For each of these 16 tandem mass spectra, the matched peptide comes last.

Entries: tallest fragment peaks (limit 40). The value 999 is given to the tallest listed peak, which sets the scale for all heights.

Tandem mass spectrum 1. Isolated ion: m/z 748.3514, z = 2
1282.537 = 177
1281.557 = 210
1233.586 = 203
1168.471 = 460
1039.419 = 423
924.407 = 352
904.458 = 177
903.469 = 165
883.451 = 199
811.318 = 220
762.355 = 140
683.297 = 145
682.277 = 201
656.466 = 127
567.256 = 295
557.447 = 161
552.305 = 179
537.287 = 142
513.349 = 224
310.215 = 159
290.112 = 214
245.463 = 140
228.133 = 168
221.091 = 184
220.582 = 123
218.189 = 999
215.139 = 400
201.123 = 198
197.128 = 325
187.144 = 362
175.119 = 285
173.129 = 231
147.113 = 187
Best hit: LTLEDLEDSW[+3.9949]DR - 85%
Theoretical neutral mass: 1494.6838 Da
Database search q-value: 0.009
Measured neutral mass: 1494.688 Da
Fragment assignments: 175.119 = y1+, 187.144 = a2+, 197.128 = b2-H2O+, 215.139 = b2+, 310.215 = b3-H2O+, 567.256 = y4+, 682.277 = y5+, 683.297 = y11-NH3++, 811.318 = y6+, 924.407 = y7+, 1039.419 = y8+, 1168.471 = y9+, 1281.557 = y10+

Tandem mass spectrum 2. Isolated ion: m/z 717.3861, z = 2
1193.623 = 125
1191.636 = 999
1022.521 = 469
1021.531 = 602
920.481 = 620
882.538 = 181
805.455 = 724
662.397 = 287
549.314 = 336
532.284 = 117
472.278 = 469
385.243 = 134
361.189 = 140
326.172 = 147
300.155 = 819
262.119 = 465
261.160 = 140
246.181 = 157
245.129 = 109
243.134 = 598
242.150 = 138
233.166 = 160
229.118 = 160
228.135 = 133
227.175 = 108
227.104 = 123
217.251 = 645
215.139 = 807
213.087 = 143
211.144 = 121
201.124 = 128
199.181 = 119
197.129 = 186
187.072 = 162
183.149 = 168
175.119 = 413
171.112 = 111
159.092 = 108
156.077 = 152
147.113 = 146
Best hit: LEGLTDE[+14.0157]INFLR - 90%
Theoretical neutral mass: 1432.7562 Da
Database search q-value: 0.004
Measured neutral mass: 1432.758 Da
Fragment assignments: 171.112 = internal GL, 175.119 = y1+, 187.072 = internal EG, 215.139 = a2+, 228.135 = internal IN, 233.166 = internal FL-CO, 243.134 = b2+, 261.160 = internal FL, 262.119 = internal NF, 300.155 = b3+, 532.284 = y4-NH3+, 549.314 = y4+, 662.397 = y5+, 805.455 = y6+, 920.481 = y7+, 1021.531 = y8+, 1191.636 = y10+

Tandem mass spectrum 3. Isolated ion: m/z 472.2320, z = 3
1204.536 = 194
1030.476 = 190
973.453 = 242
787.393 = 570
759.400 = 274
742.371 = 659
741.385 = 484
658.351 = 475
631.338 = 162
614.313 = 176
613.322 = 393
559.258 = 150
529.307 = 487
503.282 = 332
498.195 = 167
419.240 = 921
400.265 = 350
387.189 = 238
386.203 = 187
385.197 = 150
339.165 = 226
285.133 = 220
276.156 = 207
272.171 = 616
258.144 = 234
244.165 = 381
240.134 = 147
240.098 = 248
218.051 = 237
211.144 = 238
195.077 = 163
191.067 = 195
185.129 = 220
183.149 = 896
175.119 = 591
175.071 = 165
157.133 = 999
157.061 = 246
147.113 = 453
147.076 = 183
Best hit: PLSSGGEEEEKPR - 99%
Theoretical neutral mass: 1413.6736 Da
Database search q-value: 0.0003
Measured neutral mass: 1413.674 Da
Fragment assignments: 175.119 = y1+, 183.149 = a2+, 211.144 = b2+, 272.171 = y2+, 385.197 = y6-H2O++, 387.189 = internal EEK, 400.265 = y3+, 529.307 = y4+, 559.258 = y10++, 658.351 = y5+, 787.393 = y6+, 973.453 = y8+, 1030.476 = y9+, 1204.536 = y11+

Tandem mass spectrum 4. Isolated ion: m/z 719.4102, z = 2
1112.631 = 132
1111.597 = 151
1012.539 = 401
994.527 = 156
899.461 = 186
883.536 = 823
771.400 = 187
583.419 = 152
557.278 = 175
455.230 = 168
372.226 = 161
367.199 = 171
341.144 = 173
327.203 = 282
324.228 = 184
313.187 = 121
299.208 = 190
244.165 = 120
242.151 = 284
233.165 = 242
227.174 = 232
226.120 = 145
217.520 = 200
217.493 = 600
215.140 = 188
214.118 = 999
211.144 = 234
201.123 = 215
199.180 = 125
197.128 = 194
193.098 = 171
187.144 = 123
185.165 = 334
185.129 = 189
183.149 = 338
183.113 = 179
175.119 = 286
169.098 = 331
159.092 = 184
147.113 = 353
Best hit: AAALVLQTIW[+3.9949]GYK - 90%
Theoretical neutral mass: 1436.8028 Da
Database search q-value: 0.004
Measured neutral mass: 1436.806 Da
Fragment assignments: 147.113 = y1+, 159.092 = W immonium, 214.118 = b3+, 299.208 = a4+, 327.203 = b4+, 367.199 = y3+, 557.278 = y4+, 771.400 = y6+, 899.461 = y7+, 994.527 = y8-H2O+, 1012.539 = y8+, 1111.597 = y9+

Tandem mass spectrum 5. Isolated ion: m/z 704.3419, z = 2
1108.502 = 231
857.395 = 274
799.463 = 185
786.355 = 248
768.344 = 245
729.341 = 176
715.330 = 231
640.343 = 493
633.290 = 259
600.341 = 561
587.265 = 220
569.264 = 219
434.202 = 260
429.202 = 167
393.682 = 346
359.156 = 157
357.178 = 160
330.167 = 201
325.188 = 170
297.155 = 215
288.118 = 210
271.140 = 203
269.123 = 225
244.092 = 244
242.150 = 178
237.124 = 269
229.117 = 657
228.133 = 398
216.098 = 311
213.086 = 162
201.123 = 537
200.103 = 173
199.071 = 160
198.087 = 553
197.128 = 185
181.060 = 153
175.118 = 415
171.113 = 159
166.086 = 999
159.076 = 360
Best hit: VETDAAQAAVQSAF - 99%
Theoretical neutral mass: 1406.6678 Da
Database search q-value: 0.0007
Measured neutral mass: 1406.669 Da
Fragment assignments: 166.086 = y1+, 201.123 = a2+, 229.117 = b2+, 237.124 = y2+, 242.150 = internal AAV, 271.140 = internal AAQ, 288.118 = internal TDA, 330.167 = b3+, 359.156 = internal TDAA, 434.202 = y4-H2O+, 569.264 = b6-H2O+, 587.265 = b6+, 715.330 = b7+, 768.344 = b8-H2O+, 786.355 = b8+, 857.395 = b9+

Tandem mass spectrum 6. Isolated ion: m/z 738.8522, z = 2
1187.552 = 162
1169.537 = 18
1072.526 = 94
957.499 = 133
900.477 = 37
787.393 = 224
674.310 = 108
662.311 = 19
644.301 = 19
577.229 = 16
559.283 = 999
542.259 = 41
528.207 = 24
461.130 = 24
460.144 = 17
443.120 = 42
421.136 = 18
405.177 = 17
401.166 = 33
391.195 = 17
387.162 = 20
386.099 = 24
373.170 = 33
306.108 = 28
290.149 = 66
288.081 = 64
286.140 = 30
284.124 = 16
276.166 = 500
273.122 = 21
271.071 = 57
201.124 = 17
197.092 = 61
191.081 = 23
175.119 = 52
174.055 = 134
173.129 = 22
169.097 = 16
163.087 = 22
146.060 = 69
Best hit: VW[+3.9949]DDGIIDPADTR - 85%
Theoretical neutral mass: 1475.6892 Da
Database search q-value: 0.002
Measured neutral mass: 1475.690 Da
Fragment assignments: 169.097 = internal PA, 175.119 = y1+, 276.166 = y2+, 284.124 = internal DPA, 286.140 = internal DGI, 288.081 = internal DDG, 290.149 = b2+, 306.108 = internal W[+3.9949]D, 387.162 = b3-H2O+, 391.195 = y3+, 401.166 = internal DDGI, 405.177 = b3+, 421.136 = internal W[+3.9949]DD, 542.259 = y5-NH3+, 559.283 = y5+, 577.229 = b5+, 674.310 = y6+, 787.393 = y7+, 900.477 = y8+, 957.499 = y9+, 1072.526 = y10+, 1169.537 = y11-H2O+, 1187.552 = y11+

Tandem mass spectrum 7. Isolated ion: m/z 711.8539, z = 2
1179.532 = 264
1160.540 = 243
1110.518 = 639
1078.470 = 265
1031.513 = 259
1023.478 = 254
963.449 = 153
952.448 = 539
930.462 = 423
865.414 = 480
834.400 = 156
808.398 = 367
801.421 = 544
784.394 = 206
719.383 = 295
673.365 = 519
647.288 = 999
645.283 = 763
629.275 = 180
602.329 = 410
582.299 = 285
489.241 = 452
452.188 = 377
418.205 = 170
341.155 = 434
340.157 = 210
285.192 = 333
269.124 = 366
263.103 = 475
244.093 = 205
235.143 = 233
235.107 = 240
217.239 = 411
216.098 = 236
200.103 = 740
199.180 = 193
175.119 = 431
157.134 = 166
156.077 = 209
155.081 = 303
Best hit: AGAISASGPELQGAGH - 99%
Theoretical neutral mass: 1421.6899 Da
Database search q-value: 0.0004
Measured neutral mass: 1421.693 Da
Fragment assignments: 156.077 = y1+, 200.103 = b3+, 216.098 = internal ASG, 341.155 = y4+, 452.188 = y5-NH3+, 582.299 = y6+, 808.398 = y8+, 865.414 = y9+, 952.448 = y10+, 1023.478 = y11+, 1110.518 = y12+

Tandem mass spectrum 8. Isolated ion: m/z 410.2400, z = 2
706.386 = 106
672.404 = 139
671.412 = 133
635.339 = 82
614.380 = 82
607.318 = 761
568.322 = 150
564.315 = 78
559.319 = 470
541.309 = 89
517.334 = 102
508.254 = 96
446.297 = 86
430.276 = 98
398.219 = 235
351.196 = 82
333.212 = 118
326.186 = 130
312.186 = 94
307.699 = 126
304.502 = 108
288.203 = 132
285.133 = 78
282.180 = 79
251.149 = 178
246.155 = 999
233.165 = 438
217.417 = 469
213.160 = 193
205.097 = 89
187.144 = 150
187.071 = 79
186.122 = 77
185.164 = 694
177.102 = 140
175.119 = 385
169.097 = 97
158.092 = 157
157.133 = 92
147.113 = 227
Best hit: FIEIAAR - 90%
Theoretical neutral mass: 818.4650 Da
Measured neutral mass: 818.465 Da
Fragment assignments: 158.092 = y1-NH3+, 175.119 = y1+, 233.165 = a2+, 246.155 = y2+, 430.276 = y4+, 541.309 = y5-H2O+, 559.319 = y5+, 672.404 = y6+

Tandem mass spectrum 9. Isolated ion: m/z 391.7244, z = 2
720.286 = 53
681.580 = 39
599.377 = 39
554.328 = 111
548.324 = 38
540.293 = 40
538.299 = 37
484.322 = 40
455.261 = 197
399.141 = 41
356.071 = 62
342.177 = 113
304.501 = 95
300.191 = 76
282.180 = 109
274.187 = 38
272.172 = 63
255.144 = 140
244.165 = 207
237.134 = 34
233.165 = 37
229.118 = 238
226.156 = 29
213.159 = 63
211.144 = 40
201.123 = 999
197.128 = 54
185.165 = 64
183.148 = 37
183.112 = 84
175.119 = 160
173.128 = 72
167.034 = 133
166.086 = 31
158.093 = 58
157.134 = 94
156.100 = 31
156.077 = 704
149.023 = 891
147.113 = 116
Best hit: DLVLSVH - 99%
Theoretical neutral mass: 781.4334 Da
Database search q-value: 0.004
Measured neutral mass: 781.434 Da
Fragment assignments: 156.077 = y1+, 185.165 = internal LV-CO, 201.123 = a2+, 213.159 = internal LV, 229.118 = b2+, 237.134 = y2-H2O+, 255.144 = y2+, 300.191 = a3+, 342.177 = y3+, 455.261 = y4+, 554.328 = y5+

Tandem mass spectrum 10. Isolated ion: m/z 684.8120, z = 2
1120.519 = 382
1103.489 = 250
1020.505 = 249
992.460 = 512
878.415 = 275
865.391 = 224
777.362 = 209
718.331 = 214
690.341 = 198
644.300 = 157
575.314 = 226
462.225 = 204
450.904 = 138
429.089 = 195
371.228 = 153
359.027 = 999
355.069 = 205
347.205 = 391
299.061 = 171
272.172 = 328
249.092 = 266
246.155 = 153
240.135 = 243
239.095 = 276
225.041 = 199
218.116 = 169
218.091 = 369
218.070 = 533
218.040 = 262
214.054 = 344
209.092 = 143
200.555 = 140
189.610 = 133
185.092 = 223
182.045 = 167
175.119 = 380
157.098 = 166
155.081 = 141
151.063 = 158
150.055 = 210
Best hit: TM[+15.9949]QNTSDLDTAR - 90%
Theoretical neutral mass: 1367.5987 Da
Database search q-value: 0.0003
Measured neutral mass: 1367.609 Da
Fragment assignments: 175.119 = y1+, 185.092 = b2-CH4SO+, 246.155 = y2+, 249.092 = b2+, 347.205 = y3+, 462.225 = y4+, 575.314 = y5+, 690.341 = y6+, 777.362 = y7+, 878.415 = y8+, 992.460 = y9+, 1103.489 = y10-NH3+, 1120.519 = y10+

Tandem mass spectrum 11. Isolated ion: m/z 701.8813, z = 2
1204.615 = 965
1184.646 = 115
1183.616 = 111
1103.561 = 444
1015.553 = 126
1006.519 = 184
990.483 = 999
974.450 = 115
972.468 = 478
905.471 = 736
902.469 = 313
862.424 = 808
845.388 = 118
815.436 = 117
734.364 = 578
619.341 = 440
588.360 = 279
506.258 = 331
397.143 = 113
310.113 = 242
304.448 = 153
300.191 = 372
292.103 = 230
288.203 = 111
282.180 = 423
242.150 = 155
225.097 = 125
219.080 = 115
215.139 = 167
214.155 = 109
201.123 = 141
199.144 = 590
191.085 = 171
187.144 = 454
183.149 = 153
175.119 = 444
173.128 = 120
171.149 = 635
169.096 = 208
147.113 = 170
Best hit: VVTLQQDITTER - 99%
Theoretical neutral mass: 1401.7464 Da
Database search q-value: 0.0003
Measured neutral mass: 1401.748 Da
Fragment assignments: 171.149 = a2+, 173.128 = internal VT-CO, 175.119 = y1+, 187.144 = internal TL-CO, 199.144 = b2+, 201.123 = internal VT, 214.155 = internal LQ-CO, 215.139 = internal TL, 242.150 = internal LQ, 282.180 = b3-H2O+, 300.191 = b3+, 506.258 = y4+, 619.341 = y5+, 734.364 = y6+, 845.388 = y7-NH3+, 862.424 = y7+, 972.468 = y8-H2O+, 990.483 = y8+, 1103.561 = y9+, 1204.615 = y10+

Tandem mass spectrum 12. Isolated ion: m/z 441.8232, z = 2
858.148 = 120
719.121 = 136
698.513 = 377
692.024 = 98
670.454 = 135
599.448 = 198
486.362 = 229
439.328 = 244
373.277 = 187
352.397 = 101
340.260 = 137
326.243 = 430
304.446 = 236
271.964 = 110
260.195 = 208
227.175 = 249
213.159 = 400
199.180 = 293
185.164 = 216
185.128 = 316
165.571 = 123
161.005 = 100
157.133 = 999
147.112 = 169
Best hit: AIVILLLK - 99%
Theoretical neutral mass: 881.6314 Da
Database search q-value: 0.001
Measured neutral mass: 881.632 Da
Fragment assignments: 147.112 = y1+, 157.133 = a2+, 185.128 = b2+, 185.164 = internal IV-CO, 199.180 = internal IL-CO, 213.159 = internal IV, 227.175 = internal IL, 260.195 = y2+, 326.243 = internal IVI, 340.260 = internal ILL, 373.277 = y3+, 439.328 = internal IVIL, 486.362 = y4+, 599.448 = y5+, 698.513 = y6+

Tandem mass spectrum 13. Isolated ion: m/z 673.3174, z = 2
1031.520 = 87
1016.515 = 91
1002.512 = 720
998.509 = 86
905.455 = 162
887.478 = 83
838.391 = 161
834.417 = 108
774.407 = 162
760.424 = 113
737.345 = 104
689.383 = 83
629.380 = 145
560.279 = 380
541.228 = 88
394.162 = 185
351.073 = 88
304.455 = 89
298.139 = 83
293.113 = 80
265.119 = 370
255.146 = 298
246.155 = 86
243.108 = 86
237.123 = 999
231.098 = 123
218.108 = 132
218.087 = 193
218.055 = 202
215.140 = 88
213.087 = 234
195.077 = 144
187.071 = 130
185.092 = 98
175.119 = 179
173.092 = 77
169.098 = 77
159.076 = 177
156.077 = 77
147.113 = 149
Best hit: TYELTTDNM[+15.9949]LK as its M+1 isotope - 90%
Theoretical neutral mass: 1343.6279 Da
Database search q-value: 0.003
Measured neutral mass: 1344.620 Da (M+1 peak)
Fragment assignments: 147.113 = y1+, 237.123 = a2+, 265.119 = b2+, 394.162 = b3+, 737.345 = y6+, 838.391 = y7+, 887.478 = y8-CH4SO+

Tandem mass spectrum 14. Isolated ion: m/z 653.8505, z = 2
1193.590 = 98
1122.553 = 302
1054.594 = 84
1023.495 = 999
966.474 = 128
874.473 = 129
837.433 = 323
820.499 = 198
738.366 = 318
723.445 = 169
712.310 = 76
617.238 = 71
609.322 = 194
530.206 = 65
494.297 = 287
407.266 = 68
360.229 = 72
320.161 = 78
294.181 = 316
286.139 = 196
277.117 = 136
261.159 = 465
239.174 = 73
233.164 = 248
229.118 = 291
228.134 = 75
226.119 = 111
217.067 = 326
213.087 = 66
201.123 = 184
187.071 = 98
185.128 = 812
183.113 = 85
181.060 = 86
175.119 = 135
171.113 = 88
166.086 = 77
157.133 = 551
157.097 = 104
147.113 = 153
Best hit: LAVGEVEDSIFK - 99%
Theoretical neutral mass: 1305.6816 Da
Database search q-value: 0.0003
Measured neutral mass: 1305.686 Da
Fragment assignments: 147.113 = y1+, 157.097 = internal VG, 157.133 = a2+, 171.113 = internal AV, 183.113 = internal SI-H2O, 185.128 = b2+, 187.071 = internal GE, 201.123 = internal SI, 228.134 = internal AVG, 229.118 = internal EV, 233.164 = internal IF-CO, 261.159 = internal IF, 286.139 = internal VGE, 294.181 = y2+, 407.266 = y3+, 494.297 = y4+, 609.322 = y5+, 738.366 = y6+, 837.433 = y7+, 966.474 = y8+, 1023.495 = y9+, 1122.553 = y10+, 1193.590 = y11+

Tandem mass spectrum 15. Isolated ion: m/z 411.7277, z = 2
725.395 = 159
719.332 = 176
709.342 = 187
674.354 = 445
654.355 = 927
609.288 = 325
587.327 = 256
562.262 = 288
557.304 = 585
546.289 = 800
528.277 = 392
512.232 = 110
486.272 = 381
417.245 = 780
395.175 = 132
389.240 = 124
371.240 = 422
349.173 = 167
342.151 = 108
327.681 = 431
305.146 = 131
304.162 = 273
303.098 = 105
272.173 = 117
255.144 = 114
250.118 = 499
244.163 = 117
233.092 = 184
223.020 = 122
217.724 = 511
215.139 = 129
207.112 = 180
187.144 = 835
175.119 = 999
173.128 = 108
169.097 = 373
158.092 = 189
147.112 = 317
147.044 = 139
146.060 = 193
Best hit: PAPADVPR - 99%
Theoretical neutral mass: 821.4396 Da
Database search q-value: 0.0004
Measured neutral mass: 821.441 Da
Fragment assignments: 158.092 = y1-NH3+, 169.097 = b2+, 175.119 = y1+, 255.144 = y2-NH3+, 272.173 = y2+, 327.681 = y6++, 371.240 = y3+, 486.272 = y4+, 557.304 = y5+, 654.355 = y6+, 725.395 = y7+

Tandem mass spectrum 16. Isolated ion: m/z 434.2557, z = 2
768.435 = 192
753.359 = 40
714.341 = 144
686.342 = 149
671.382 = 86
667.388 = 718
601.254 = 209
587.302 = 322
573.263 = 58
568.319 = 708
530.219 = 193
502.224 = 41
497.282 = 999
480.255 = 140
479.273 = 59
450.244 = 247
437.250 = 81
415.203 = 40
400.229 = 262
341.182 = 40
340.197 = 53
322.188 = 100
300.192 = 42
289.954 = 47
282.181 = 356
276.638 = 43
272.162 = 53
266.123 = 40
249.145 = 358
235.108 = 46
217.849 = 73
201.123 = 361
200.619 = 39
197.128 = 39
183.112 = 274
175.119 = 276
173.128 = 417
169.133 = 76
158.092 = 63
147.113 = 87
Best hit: VTVAPPGAR - 99%
Theoretical neutral mass: 866.4974 Da
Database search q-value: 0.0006
Measured neutral mass: 866.497 Da
Fragment assignments: 158.092 = y1-NH3+, 173.128 = a2+, 175.119 = y1+, 183.112 = b2-H2O+, 200.619 = y4++, 201.123 = b2+, 249.145 = y5++, 272.162 = internal TVA, 282.181 = b3-H2O+, 300.192 = b3+, 400.229 = y4+, 480.255 = y5-NH3+, 497.282 = y5+, 568.319 = y6+, 667.388 = y7+, 768.435 = y8+

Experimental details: The sample was prepared from Homo sapiens. The study tests a T2A self-cleaving peptide and a non-cleavable mutant as matched controls for TurboID proximity labeling, so that the protein of interest is present in both experimental and control setups. It is applied to find interactors of the glucocorticoid receptor and the SARS-CoV-2 nucleocapsid and NSP7 proteins in doxycycline-inducible human cells. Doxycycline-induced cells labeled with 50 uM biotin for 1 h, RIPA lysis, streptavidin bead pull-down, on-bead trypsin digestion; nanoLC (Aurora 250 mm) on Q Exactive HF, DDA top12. Digest: trypsin. The mass spectrometer was Q Exactive HF. Where isotope peaks gave a fragment's charge, it was converted to its singly charged m/z.